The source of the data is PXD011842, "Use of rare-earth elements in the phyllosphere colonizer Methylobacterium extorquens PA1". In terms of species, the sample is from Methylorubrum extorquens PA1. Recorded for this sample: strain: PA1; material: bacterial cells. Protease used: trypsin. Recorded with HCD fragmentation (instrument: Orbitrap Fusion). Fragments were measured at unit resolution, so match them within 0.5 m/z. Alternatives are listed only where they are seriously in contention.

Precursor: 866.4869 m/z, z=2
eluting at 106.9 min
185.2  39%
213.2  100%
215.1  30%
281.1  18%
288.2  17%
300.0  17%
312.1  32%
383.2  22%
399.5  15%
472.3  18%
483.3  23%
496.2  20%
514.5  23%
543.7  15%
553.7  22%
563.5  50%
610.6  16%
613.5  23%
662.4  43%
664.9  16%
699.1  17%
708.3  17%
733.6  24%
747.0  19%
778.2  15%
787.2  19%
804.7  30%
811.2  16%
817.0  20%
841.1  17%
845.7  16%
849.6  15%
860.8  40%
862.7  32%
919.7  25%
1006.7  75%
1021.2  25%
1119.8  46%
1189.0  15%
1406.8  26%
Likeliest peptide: VLITDALSDAAVQIFR
Assignment confidence: 99%
Modified residues: none
Calculated mass: 1730.9567 Da
Precursor mass error: +1.5 ppm
Backbone bonds with an ion: 10 of 15
Precursor neutral mass: 1730.959 Da
Order taken from the database: T4-A6, Q13-R16
Peaks accounted for:
563.5 y4
662.4 y5
733.6 y6
804.7 y7
919.7 y8
1006.7 y9
1119.8 y10
1406.8 y13
817.0 y15(2+)
213.2 b2
613.5 b6
185.2 a2
399.5 a4
514.5 a5